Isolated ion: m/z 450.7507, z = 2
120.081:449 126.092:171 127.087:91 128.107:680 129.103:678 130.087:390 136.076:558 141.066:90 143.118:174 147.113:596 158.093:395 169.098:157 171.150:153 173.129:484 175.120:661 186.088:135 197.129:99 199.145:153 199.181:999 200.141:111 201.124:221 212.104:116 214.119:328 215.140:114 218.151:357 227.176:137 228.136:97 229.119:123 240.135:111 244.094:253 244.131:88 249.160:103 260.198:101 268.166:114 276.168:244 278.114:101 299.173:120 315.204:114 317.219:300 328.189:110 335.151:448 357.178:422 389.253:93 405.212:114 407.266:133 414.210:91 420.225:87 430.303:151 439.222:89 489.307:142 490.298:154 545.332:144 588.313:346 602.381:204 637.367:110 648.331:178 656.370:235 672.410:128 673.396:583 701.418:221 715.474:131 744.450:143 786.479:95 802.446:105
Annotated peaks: {"y1-H2O+": 129.103, "y1+": 147.113, "y1-NH3+": 130.087, "y5+": 588.313, "b2+": 214.119, "y3+": 420.225}
Top candidate: VNVPASWK
Confidence in the match: 90%
Runners-up: none found
PTMs: none
Formula: C42H65N11O11
Calculated monoisotopic mass: 899.4865 Da
Precursor error: +0.4 ppm
Explained intensity: 16%
Bond coverage: 4 of 7
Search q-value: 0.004
Observed mass: 899.487 Da
Residues the ladder does not order: V1-N2, P4-A5, S6-W7

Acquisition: Digest: trypsin. Fragmentation was carried out by HCD, with Q Exactive as the instrument.